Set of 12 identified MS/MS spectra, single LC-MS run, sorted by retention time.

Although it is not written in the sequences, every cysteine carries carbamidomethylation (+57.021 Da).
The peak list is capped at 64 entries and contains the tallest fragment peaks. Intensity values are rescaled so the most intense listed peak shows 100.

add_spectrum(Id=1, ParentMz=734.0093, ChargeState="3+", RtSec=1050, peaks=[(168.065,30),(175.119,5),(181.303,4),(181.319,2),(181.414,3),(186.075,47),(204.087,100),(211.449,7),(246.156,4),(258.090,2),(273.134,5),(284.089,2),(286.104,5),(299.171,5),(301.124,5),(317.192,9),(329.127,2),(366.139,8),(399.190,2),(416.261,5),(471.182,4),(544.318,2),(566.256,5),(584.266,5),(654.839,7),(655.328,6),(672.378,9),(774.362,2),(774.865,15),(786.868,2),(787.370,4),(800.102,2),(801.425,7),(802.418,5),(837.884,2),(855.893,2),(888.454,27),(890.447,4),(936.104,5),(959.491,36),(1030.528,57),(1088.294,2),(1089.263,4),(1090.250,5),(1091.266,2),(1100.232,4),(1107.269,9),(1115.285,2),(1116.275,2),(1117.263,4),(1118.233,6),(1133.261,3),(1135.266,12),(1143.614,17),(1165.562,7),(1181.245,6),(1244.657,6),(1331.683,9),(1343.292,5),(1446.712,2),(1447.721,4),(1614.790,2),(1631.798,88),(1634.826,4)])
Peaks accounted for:
175.119 y1 +R
246.156 y2 +A
317.192 y3 +A
416.261 y4 +V
544.318 y5 +Q
672.378 y6 +Q
801.425 y7 +E
888.454 y8 +S
959.491 y9 +A
1030.528 y10 +A
1143.614 y11 +I
1244.657 y12 +T
1331.683 y13 +S
1446.712 y14 +D
284.089 b3-17
471.182 b5-18
584.266 b6-18
168.065 oxonium HexNAc-2H2O
186.075 oxonium HexNAc-H2O
204.087 oxonium HexNAc
366.139 oxonium HexHexNAc
1631.798 Y0
299.171 int. QVA
1447.721 y14 13C
Peptide matches:
#1 GQDSTIAASEQQVAAR and O-linked sugar of composition HexNAc2Hex1 (+568.212 Da), position not fixed by the fragments 90%

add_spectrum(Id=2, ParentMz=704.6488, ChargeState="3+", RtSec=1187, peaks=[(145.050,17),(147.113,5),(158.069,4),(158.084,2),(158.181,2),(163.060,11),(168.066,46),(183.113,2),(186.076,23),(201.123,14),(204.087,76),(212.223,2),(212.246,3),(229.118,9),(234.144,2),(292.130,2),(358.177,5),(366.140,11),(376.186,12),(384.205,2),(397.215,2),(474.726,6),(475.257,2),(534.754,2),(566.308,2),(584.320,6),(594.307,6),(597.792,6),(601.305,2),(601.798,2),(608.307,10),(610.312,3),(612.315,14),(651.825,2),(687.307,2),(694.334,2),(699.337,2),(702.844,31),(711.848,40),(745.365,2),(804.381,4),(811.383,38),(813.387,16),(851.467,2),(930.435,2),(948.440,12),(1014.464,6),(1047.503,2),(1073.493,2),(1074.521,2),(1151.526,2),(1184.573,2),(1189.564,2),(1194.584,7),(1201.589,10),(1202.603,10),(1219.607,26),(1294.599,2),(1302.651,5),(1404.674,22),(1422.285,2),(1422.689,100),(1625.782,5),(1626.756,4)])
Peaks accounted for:
147.113 y1 +K
234.144 y2 +S
397.215 y3 +Y
608.307 y5 +PN
745.365 y6 +H
229.118 b2 +EV
376.186 b3 +F
475.257 b4 +V
612.315 b5 +H
1073.493 b9
358.177 b3-18
594.307 b5-18
201.123 a2
584.320 a5
168.066 oxonium HexNAc-2H2O
186.076 oxonium HexNAc-H2O
204.087 oxonium HexNAc
366.140 oxonium HexHexNAc
610.312 Y0^2
711.848 Y1^2
813.387 Y2^2
1219.607 Y0
1422.689 Y1
1625.782 Y2
384.205 int. FVH
Peptide matches:
#1 EVFVHPN[Glycan:HexNAc2Hex3]YSK 90%

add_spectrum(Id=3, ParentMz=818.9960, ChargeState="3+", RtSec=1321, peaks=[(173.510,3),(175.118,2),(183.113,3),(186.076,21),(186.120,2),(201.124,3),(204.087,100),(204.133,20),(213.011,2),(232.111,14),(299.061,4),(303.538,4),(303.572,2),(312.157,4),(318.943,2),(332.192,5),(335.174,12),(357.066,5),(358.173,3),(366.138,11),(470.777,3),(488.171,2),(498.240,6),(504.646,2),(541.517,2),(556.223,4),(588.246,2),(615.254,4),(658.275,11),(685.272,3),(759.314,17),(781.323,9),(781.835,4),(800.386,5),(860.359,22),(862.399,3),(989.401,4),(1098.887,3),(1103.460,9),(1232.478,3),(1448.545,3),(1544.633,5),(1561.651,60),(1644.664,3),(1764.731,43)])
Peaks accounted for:
204.133 y2 +GK
335.174 y3 +M
498.240 y4 +Y
658.275 y5 +C
759.314 y6 +T
860.359 y7 +T
989.401 y8 +E
1103.460 y9 +N
1232.478 y10 +E
1448.545 y12 +SE
201.124 b2 +IS
183.113 b2-18
312.157 b3-18
556.223 b5-17
685.272 b6-17
186.076 oxonium HexNAc-H2O
204.087 oxonium HexNAc
366.138 oxonium HexHexNAc
781.323 Y0^2
1561.651 Y0
1764.731 Y1
Peptide matches:
#1 ISEEN[Glycan:HexNAc2Hex3]ETTCYMGK picked at isotope +1 90%

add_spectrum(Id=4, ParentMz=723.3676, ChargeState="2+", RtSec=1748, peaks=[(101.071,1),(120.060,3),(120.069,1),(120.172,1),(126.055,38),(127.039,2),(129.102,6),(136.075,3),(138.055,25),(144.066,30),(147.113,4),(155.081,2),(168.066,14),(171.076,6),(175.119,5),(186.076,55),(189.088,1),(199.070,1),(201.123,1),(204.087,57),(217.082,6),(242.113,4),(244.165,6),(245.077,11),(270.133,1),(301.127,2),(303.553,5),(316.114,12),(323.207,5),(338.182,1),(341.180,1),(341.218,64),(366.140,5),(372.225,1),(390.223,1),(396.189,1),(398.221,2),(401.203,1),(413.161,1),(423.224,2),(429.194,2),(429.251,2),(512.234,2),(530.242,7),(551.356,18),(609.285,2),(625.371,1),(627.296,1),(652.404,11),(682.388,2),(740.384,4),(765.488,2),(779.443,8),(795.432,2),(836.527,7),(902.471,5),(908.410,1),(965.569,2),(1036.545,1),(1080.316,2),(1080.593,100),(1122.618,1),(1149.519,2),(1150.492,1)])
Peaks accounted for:
147.113 y1 +K
244.165 y2 +P
341.218 y3 +P
551.356 y5 +PL
652.404 y6 +T
765.488 y7 +I
836.527 y8 +A
965.569 y9 +E
245.077 b2 +DE
316.114 b3 +A
429.194 b4 +I
530.242 b5 +T
627.296 b6 +P
740.384 b7 +L
129.102 y1-18
323.207 y3-18
512.234 b5-18
609.285 b6-18
217.082 a2
401.203 a4
138.055 oxonium HexNAc fragment
144.066 oxonium HexNAc fragment
168.066 oxonium HexNAc-2H2O
186.076 oxonium HexNAc-H2O
204.087 oxonium HexNAc
366.140 oxonium HexHexNAc
1080.593 Y0
Peptide matches:
#1 DEAIT[Glycan:O-HexNAc1Hex1]PLPPK 90%

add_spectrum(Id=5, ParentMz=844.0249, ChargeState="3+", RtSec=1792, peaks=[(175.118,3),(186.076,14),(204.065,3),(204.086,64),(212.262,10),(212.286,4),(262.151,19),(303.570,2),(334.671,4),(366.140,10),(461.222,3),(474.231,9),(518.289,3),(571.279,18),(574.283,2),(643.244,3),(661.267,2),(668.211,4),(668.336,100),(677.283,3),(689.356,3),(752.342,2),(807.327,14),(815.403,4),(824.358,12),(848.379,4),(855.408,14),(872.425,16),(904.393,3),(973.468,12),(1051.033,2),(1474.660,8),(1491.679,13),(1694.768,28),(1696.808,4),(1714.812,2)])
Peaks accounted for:
175.118 y1 +R
262.151 y2 +S
474.231 y4 +PD
571.279 y5 +P
668.336 y6 +P
334.671 y6^2
815.403 y7 +F
872.425 y8 +G
973.468 y9 +T
677.283 b6
824.358 b7 +F
855.408 y8-17
807.327 b7-17
904.393 b8-17
186.076 oxonium HexNAc-H2O
204.086 oxonium HexNAc
366.140 oxonium HexHexNAc
1491.679 Y0
1694.768 Y1
Peptide matches:
#1 FENQTGFPPPDSR carrying about 1038 Da of N-glycan of unsettled composition 90%

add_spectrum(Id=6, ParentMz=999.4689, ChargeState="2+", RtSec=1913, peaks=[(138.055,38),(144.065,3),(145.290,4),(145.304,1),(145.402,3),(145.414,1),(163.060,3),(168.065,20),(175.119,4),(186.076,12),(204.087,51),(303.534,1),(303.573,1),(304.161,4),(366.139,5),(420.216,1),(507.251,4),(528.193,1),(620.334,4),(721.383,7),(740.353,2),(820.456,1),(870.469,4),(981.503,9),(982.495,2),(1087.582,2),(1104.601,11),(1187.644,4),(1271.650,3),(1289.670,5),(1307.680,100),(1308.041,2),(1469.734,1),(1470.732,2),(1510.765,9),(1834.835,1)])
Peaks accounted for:
175.119 y1 +R
420.216 y4 +STG
507.251 y5 +S
620.334 y6 +L
721.383 y7 +T
820.456 y8 +V
138.055 oxonium HexNAc fragment
144.065 oxonium HexNAc fragment
168.065 oxonium HexNAc-2H2O
186.076 oxonium HexNAc-H2O
204.087 oxonium HexNAc
366.139 oxonium HexHexNAc
528.193 oxonium Hex2HexNAc
1104.601 Y0
1307.680 Y1
1510.765 Y2
Peptide matches:
#1 GLN[Glycan:HexNAc2Hex3]VTLSSTGR picked at isotope +1 90%

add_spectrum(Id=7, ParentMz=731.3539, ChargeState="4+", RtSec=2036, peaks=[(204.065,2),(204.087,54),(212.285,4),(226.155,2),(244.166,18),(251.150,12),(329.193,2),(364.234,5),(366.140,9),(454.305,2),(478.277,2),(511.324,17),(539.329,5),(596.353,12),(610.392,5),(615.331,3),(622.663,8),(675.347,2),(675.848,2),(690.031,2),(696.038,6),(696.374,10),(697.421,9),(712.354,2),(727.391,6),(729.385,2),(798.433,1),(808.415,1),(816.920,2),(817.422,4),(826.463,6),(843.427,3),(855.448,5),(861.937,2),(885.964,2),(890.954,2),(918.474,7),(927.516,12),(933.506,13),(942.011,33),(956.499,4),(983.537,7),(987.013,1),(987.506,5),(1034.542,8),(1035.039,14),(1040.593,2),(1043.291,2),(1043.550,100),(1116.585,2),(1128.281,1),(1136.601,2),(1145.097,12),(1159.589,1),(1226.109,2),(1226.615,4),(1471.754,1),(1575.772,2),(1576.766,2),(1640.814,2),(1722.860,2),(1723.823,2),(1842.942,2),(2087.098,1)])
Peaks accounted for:
244.166 y2 +PK
454.305 y4 +PL
511.324 y5 +G
610.392 y6 +V
697.421 y7 +S
826.463 y8 +E
927.516 y9 +T
1040.593 y10 +L
251.150 b2 +LH
364.234 b3 +I
478.277 b4 +N
615.331 b5 +H
729.385 b6 +N
843.427 b7 +N
956.499 b8 +L
226.155 y2-18
808.415 y15-17^2
712.354 b6-17
204.087 oxonium HexNAc
366.140 oxonium HexHexNAc
696.038 Y1^3
942.011 Y0^2
1043.550 Y1^2
1116.585 Y1+Fuc^2
1145.097 Y2^2
1226.109 Y3^2
696.374 Y1^3 13C
1226.615 Y3^2 13C
Peptide matches:
#1 LHINHNN[Glycan:HexNAc2Hex3Fuc1]LTESVGPLPK picked at isotope +1 90%

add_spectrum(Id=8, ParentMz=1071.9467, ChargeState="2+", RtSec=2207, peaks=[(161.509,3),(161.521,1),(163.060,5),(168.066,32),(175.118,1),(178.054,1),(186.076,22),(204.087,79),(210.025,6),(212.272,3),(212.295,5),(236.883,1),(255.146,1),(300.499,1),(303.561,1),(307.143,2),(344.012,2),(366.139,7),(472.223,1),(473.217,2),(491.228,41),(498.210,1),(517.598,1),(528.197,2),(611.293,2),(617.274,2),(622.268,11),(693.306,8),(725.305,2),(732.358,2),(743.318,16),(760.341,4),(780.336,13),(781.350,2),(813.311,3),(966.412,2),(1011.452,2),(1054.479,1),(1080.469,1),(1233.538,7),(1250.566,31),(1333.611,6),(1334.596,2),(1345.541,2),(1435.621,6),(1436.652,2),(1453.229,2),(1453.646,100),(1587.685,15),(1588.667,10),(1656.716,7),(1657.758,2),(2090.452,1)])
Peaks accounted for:
307.143 y2 +CK
491.228 y4 +PS
622.268 y5 +M
693.306 y6 +A
780.336 y7 +S
966.412 y8 +W
760.341 b7
473.217 y4-18
611.293 b6-18
743.318 b7-17
168.066 oxonium HexNAc-2H2O
186.076 oxonium HexNAc-H2O
204.087 oxonium HexNAc
366.139 oxonium HexHexNAc
528.197 oxonium Hex2HexNAc
1250.566 Y0
1453.646 Y1
1656.716 Y2
Peptide matches:
#1 LGN[Glycan:HexNAc2Hex3]WSAMPSCK 90%

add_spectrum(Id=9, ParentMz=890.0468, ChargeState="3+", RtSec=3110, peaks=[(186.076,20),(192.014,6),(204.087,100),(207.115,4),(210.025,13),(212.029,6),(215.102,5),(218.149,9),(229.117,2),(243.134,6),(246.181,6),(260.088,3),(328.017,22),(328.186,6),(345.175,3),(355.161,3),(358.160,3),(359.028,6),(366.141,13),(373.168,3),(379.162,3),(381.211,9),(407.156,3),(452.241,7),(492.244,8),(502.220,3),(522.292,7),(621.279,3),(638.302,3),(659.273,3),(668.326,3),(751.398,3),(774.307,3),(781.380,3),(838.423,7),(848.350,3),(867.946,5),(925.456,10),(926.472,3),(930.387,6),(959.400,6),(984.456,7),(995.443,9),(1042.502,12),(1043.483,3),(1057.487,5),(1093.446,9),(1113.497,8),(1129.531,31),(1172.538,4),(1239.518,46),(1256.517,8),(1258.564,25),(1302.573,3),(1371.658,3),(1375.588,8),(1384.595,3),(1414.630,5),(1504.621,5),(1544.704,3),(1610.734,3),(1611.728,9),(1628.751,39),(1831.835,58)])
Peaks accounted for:
218.149 y2 +AK
381.211 y3 +Y
781.380 y7
1057.487 y9 +FE
1414.630 y12 +LED
215.102 b2 +VD
328.186 b3 +L
848.350 b7
186.076 oxonium HexNAc-H2O
204.087 oxonium HexNAc
366.141 oxonium HexHexNAc
1628.751 Y0
1831.835 Y1
229.117 int. DL
243.134 int. LE
358.160 int. DLE
Peptide matches:
#1 VDLEDFENNTAYAK with an N-glycan of about 1038 Da, composition not settled, taking the precursor as the M+1 isotope peak 90%

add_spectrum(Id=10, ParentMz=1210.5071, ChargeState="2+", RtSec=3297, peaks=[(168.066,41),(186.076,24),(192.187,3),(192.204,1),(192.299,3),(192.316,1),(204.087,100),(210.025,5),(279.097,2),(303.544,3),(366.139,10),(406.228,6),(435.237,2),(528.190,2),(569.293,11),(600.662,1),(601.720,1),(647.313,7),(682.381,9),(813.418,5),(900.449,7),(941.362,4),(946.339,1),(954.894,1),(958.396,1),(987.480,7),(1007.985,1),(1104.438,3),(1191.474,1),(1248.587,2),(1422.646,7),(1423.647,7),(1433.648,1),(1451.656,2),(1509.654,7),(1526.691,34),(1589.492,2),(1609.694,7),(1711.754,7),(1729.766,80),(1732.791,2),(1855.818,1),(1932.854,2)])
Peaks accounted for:
406.228 y4
569.293 y5 +Y
682.381 y6 +L
813.418 y7 +M
900.449 y8 +S
987.480 y9 +S
1248.587 y11 +FN
279.097 b2 +YD
958.396 b8
941.362 b8-17
1104.438 b9-17
1191.474 b10-17
168.066 oxonium HexNAc-2H2O
186.076 oxonium HexNAc-H2O
204.087 oxonium HexNAc
366.139 oxonium HexHexNAc
528.190 oxonium Hex2HexNAc
1526.691 Y0
1729.766 Y1
1932.854 Y2
Peptide matches:
#1 YDFN[Glycan:HexNAc2Hex3]SSMLYSTAK picked at isotope +1 90%

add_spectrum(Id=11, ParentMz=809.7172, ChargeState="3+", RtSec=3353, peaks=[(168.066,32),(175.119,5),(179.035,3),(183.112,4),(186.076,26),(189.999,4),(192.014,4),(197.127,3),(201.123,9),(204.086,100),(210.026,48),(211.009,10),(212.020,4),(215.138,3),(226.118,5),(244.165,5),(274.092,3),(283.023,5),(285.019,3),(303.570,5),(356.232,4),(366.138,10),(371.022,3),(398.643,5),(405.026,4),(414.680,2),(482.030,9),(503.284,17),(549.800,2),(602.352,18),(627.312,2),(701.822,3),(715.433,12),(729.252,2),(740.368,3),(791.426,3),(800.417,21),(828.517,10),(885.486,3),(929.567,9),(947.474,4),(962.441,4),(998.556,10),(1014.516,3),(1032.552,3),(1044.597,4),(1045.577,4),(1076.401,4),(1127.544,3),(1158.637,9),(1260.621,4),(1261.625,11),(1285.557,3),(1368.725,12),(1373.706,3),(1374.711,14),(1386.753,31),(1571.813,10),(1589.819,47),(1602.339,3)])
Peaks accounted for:
503.284 y4
602.352 y5 +V
715.433 y6 +L
828.517 y7 +L
929.567 y8 +T
1044.597 y9 +D
1158.637 y10 +N
1127.544 b10
201.123 a2
168.066 oxonium HexNAc-2H2O
186.076 oxonium HexNAc-H2O
204.086 oxonium HexNAc
366.138 oxonium HexHexNAc
1386.753 Y0
1589.819 Y1
197.127 int. TL-18
215.138 int. TL
Peptide matches:
#1 EVNDTLLVNELK, glycosylated (about 1038 Da of glycan, composition uncertain), taking the precursor as the M+2 isotope peak 90%

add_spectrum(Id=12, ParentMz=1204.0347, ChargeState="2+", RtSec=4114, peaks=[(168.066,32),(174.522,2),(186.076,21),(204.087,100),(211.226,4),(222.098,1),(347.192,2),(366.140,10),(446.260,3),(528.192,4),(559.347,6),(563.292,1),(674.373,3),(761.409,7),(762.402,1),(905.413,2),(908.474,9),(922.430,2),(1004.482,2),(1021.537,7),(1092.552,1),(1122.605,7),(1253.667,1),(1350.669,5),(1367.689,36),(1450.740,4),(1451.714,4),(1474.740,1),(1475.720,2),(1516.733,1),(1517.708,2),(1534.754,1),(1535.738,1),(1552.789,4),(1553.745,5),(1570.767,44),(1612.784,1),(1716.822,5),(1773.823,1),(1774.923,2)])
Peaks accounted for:
347.192 y3 +AEK
446.260 y4 +V
559.347 y5 +L
674.373 y6 +D
761.409 y7 +S
908.474 y8 +F
1021.537 y9 +L
1122.605 y10 +T
1253.667 y11 +M
922.430 b8
1092.552 b10 +VA
905.413 b8-17
1004.482 b9-17
168.066 oxonium HexNAc-2H2O
186.076 oxonium HexNAc-H2O
204.087 oxonium HexNAc
366.140 oxonium HexHexNAc
528.192 oxonium Hex2HexNAc
1367.689 Y0
1570.767 Y1
1716.822 Y1+Fuc
1773.823 Y2
Peptide matches:
#1 N[Glycan:HexNAc2Hex3Fuc1]MTLFSDLVAEK picked at isotope +1 90%

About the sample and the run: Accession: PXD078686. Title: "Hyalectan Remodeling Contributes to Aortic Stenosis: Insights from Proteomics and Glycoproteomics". The sample originates from Homo sapiens. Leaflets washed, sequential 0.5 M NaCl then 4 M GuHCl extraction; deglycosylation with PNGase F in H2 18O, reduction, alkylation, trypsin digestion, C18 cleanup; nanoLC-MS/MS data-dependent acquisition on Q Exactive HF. The proteins underwent trypsin digestion. The spectra come from Q Exactive HF, and fragmentation was by HCD.